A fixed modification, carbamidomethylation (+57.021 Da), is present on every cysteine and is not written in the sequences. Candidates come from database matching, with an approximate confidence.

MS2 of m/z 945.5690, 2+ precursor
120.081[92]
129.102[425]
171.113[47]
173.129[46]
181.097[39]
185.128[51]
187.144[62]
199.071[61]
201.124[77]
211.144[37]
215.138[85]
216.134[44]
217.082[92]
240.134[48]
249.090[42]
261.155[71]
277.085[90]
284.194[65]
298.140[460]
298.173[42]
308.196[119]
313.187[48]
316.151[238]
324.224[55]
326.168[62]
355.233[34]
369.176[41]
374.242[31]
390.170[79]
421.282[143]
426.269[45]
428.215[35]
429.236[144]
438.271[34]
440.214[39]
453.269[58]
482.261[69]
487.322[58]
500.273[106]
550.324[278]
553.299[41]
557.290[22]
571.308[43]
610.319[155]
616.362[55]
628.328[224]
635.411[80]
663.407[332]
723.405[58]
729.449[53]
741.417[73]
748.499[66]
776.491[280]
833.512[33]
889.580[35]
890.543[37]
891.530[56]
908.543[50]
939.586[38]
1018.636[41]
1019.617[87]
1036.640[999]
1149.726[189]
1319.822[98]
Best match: DTVLAAGILPPLLEILNK (weak, 50%); alternatively DTVLAAGILPPLLELLNK (weak, 50%)
Precursor neutral mass: 1889.123 Da
Interpreted peaks, assuming the first: 1036.640: y9 | 298.140: b3-H2O | 129.102: y1-H2O | 663.407: int(PPLLEI) | 550.324: int(PPLLE) | 316.151: b3 | 628.328: b7 | 1149.726: y10 | 610.319: b7-H2O | 429.236: b4 | 421.282: int(ILPP) | 308.196: int(LPP) | 500.273: b5 | 1319.822: y12 | 217.082: b2 | 1019.617: y9-NH3 | 201.124: int(TV) | 741.417: b8 | 261.155: y2 | 482.261: b5-H2O | 284.194: int(VLA) | 199.071: b2-H2O | 487.322: y4 | 723.405: b8-H2O | 453.269: int(PLLE) | 616.362: y5 | 729.449: y6 | 185.128: int(LA) | 313.187: int(LAAG) | 171.113: int(GI) | 173.129: int(TV-CO) | 571.308: b6 | 553.299: b6-H2O | 1018.636: y9-H2O | 939.586: y8 | 211.144: int(LP) | 355.233: int(VLAA) | 374.242: y3

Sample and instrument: The study's record names Spodoptera frugiperda and Trichoplusia ni. Recorded for this sample: strain: Sf21; material: cells; extract: tryptic peptides, high pH reversed-phase prefractionated; method: MaxQuant Andromeda peak list, HCD FTMS. Protein cleavage by trypsin. Where isotope peaks gave a fragment's charge, it was converted to its singly charged m/z.